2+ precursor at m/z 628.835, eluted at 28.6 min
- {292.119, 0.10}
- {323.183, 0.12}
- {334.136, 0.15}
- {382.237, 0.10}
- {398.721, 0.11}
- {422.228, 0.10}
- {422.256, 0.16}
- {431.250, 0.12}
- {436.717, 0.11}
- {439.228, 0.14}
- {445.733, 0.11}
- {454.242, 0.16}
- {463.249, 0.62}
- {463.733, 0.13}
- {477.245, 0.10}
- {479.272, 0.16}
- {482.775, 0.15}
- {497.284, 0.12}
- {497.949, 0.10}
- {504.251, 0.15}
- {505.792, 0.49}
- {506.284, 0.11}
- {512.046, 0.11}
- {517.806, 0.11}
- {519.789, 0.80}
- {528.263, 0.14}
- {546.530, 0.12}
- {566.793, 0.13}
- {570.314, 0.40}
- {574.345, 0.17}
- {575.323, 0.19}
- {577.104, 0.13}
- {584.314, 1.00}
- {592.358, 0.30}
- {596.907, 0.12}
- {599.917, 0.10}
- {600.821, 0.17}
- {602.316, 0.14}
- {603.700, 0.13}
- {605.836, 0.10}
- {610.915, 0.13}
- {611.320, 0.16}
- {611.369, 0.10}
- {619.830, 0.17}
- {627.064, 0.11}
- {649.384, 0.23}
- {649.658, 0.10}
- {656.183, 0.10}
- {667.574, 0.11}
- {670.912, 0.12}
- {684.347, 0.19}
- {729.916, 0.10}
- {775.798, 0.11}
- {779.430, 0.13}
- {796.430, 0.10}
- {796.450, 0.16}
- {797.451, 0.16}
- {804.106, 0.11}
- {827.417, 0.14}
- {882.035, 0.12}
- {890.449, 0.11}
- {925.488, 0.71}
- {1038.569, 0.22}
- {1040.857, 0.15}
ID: GHKVGLGFELEA, 0.99
Modified residues: none
Calculated monoisotopic mass: 1255.6561 Da
Matched intensity: 47%
Cleavages seen: 9 of 11
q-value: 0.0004
Marked peaks: 323.183 (b3) | 422.256 (b4) | 479.272 (b5) | 592.358 (b6) | 649.384 (b7) | 796.450 (b8) | 398.721 (b8++) | 925.488 (b9) | 463.249 (b9++) | 1038.569 (b10) | 519.789 (b10++) | 584.314 (b11++) | 574.345 (b6-H2O) | 575.323 (b6-NH3) | 779.430 (b8-NH3) | 454.242 (b9-H2O++) | 619.830 (parent-H2O++) | 797.451 (b8 isotope)

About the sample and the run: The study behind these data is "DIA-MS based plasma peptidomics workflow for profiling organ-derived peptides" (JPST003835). This one is from Mus musculus. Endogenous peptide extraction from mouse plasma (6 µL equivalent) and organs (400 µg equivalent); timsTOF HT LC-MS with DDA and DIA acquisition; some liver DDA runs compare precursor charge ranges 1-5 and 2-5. The sample: material: liver; extract: endogenous peptide extract. Digestion enzyme: none used. Spectra were acquired on timsTOF HT.